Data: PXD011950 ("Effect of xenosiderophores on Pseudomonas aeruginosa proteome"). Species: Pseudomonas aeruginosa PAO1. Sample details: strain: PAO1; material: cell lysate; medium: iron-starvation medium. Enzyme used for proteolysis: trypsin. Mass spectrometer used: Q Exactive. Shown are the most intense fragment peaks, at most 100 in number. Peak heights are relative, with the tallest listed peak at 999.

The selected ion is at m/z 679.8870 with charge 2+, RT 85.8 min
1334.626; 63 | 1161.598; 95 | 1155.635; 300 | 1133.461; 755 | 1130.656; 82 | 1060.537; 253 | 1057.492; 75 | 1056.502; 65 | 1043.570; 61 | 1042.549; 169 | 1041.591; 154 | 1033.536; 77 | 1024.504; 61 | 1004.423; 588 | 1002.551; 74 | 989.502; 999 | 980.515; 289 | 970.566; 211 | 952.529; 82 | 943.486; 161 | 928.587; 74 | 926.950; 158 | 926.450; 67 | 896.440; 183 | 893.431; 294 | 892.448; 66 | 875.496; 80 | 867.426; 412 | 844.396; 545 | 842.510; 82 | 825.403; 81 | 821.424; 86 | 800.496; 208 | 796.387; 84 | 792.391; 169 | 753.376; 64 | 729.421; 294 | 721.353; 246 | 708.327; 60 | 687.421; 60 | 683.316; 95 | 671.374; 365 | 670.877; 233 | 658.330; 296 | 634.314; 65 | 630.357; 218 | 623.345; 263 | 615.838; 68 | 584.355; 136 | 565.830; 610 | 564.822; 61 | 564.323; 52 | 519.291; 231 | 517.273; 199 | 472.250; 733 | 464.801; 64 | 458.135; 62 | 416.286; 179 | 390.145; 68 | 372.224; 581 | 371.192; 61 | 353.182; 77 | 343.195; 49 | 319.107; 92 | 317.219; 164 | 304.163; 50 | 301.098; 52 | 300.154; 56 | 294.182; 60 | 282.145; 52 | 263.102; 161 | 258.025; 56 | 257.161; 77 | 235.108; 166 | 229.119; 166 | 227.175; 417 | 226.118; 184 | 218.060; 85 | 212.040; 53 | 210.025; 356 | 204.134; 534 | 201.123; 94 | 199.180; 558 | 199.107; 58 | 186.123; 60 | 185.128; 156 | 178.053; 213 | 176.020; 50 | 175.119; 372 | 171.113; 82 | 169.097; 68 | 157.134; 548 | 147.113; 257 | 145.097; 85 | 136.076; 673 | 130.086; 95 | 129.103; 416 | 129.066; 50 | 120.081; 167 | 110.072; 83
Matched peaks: 147.113 y1+, 204.134 y2+, 317.219 y3+, 416.286 y4+, 687.421 y6+, 800.496 y7+, 928.587 y8+, 464.801 y8++, 1130.656 y10+, 565.830 y10++, 623.345 y11++, 229.119 b2+, 943.486 b8+, 472.250 b8++, 1042.549 b9+, 1155.635 b10+, 129.103 y1-H2O+, 130.086 y1-NH3+, 186.123 y2-H2O+, 926.450 b8-NH3+, 201.123 a2+, 670.877 prec-H2O++, 671.374 prec-NH3++
Call: IDSDKIRDVIGK
Posterior probability: 99%
Elemental formula: C58H103N17O20
Precursor error: +2.1 ppm
Protein: Polyribonucleotide nucleotidyltransferase (pnp, Q9HV59)
Location: 561-572
Protein's organism: Pseudomonas aeruginosa
Neutral mass: 1357.759 Da
Residues whose order the peaks leave open: S3-D4, R7-D8